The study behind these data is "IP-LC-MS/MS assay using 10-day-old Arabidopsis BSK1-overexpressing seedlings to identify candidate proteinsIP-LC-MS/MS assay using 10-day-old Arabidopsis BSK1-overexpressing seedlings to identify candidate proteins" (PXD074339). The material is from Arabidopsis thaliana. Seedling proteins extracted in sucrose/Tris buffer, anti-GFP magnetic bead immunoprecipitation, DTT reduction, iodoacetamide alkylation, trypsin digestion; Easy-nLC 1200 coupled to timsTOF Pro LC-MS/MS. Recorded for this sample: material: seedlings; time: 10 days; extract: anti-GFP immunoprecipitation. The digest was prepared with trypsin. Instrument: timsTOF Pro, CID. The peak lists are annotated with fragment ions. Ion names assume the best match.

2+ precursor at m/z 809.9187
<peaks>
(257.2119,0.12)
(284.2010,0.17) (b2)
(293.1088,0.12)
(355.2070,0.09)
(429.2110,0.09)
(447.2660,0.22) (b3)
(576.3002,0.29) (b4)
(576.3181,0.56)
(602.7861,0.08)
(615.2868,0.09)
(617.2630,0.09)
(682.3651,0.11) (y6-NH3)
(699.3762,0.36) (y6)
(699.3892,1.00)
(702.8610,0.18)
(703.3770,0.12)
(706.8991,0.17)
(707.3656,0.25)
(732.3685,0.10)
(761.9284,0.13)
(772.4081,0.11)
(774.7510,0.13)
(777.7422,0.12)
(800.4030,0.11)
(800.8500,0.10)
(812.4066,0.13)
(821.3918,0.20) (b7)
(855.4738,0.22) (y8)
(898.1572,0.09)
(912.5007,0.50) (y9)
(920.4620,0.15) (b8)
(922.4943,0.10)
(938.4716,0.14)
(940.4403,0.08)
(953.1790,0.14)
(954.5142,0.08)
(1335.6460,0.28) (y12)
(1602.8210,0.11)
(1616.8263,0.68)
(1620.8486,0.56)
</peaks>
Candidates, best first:
- [Carbamidomethyl]-ILYEMGGVPENIAR: 0.70
Precursor neutral mass: 1617.823 Da